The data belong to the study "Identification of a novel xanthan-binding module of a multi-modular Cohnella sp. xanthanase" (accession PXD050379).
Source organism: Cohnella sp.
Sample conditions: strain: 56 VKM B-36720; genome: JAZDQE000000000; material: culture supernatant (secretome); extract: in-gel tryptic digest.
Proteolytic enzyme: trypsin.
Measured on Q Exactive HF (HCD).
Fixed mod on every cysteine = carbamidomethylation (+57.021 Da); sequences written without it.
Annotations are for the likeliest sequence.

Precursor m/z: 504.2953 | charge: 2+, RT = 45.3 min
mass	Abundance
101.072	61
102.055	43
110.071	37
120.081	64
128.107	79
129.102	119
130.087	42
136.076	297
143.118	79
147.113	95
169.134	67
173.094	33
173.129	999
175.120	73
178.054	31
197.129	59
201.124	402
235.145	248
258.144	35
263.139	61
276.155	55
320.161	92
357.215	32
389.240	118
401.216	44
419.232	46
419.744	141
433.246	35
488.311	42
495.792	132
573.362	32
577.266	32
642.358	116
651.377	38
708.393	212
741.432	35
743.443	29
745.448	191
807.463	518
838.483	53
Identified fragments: 147.113 -> y1; 276.155 -> y2; 389.240 -> y3; 488.311 -> y4; 651.377 -> y5; 708.393 -> y6; 807.463 -> y7; 201.124 -> b2; 357.215 -> b4; 129.102 -> y1-H2O; 130.087 -> y1-NH3; 258.144 -> y2-H2O; 173.129 -> a2; 235.145 -> internal-YV-CO; 263.139 -> internal-YV; 320.161 -> internal-VGY; 419.232 -> internal-VVGY; 433.246 -> internal-GYVL; 102.055 -> immonium E; 136.076 -> immonium Y
ID: TVVGYVLEK [confident]
PTMs: none
Chemical formula: C47H78N10O14
Precursor error: +6.1 ppm
Cleavages seen: 7 of 8
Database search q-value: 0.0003
Measured neutral mass: 1006.576 Da